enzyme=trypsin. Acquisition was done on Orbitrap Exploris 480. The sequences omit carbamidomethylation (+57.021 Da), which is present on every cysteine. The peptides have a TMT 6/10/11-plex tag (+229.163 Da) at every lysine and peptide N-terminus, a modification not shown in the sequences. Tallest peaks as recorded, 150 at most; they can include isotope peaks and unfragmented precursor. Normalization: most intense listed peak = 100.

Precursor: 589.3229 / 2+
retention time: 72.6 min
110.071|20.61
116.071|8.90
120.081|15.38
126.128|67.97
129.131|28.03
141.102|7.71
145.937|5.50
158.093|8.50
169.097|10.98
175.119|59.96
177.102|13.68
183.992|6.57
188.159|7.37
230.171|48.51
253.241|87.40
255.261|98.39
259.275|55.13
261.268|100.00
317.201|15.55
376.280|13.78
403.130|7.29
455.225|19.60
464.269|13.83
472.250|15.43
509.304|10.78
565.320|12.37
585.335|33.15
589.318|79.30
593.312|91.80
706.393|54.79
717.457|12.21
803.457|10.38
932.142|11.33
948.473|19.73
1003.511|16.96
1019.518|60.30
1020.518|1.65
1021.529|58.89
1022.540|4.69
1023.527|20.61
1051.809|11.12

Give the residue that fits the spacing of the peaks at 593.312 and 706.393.
Observed 113.081, residue mass 113.084, matched to leucine or isoleucine (L/I).

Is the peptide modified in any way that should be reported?
Yes. Reportable: deamidation on Q3.

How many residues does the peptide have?
8 residues in total.

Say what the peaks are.
175.119: y1 +R | 472.250: y4 +PAE | 585.335: y5 +L | 317.201: b1 +S | 464.269: b2 +F | 593.312: b3 +Q[Deamidated] | 706.393: b4 +L | 803.457: b5 +P | 158.093: y1-NH3 | 455.225: y4-NH3 | 565.320: a3 | 120.081: imm(F) | 230.171: whole tag | 126.128: tag reporter | 129.131: tag reporter

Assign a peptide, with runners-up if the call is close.
SFQ[Deamidated]LPAER - 0.99

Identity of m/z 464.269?
You are looking at b2 at m/z 464.269, which corresponds to the first 2 residues (SF), charge 1+.

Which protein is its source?
Nidogen-1 (Nid1, P10493), residues 350 to 357.

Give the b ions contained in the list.
b1, b2, b3, b4 and b5.

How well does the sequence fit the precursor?
By calculation the m/z is 589.3244, which means an error of -2.5 ppm.